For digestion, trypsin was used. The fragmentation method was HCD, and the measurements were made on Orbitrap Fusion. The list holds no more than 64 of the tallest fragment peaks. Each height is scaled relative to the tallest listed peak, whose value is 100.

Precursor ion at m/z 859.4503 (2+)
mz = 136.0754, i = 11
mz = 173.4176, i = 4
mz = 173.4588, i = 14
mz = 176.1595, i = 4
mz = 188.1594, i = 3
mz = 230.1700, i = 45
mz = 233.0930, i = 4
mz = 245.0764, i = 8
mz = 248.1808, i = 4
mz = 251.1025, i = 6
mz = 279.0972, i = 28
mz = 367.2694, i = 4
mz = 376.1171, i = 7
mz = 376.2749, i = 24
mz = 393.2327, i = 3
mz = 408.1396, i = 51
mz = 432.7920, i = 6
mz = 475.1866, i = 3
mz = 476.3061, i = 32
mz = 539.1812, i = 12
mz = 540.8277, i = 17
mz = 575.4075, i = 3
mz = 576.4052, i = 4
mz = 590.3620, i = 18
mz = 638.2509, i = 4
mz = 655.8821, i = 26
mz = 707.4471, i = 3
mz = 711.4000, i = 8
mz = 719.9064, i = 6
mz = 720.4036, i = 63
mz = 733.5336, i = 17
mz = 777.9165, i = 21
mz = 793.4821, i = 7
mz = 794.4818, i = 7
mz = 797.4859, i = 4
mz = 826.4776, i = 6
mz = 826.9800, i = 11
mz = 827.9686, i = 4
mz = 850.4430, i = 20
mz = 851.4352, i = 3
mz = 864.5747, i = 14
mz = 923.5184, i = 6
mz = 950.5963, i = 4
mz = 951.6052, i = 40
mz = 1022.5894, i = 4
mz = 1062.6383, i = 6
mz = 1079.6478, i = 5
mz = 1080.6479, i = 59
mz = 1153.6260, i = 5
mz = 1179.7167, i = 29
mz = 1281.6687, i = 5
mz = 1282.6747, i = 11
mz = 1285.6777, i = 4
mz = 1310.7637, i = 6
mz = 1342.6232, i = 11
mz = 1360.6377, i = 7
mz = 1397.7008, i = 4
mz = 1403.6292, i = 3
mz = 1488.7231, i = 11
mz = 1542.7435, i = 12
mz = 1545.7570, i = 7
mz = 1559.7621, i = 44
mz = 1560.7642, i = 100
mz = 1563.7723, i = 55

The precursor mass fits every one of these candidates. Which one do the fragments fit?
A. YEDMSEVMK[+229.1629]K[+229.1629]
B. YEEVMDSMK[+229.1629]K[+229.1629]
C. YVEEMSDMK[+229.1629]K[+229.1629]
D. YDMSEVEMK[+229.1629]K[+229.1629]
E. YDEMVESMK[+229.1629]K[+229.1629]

Choose E, YDEMVESMK[+229.1629]K[+229.1629]. b and y ions matched: 11 for A, 6 for B, 5 for C, 7 for D and 17 for E.

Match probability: 99%
Matched peaks: 136.08 = Imm-Y | 230.17 = tag ion | 245.08 = internal DE | 251.10 = a2 | 279.10 = b2 | 376.12 = internal DEM | 376.27 = y1 | 408.14 = b3 | 475.19 = internal DEMV | 539.18 = b4 | 540.83 = y5^2+ | 590.36 = y6^2+ | 638.25 = b5 | 655.88 = y7^2+ | 711.40 = y8-H2O^2+ | 720.40 = y8^2+ | 733.53 = y2 | 777.92 = y9^2+ | 850.44 = prec-H2O^2+ | 864.57 = y3 | 951.61 = y4 | 1062.64 = y5-H2O | 1080.65 = y5 | 1179.72 = y6 | 1310.76 = y7 | 1342.62 = b9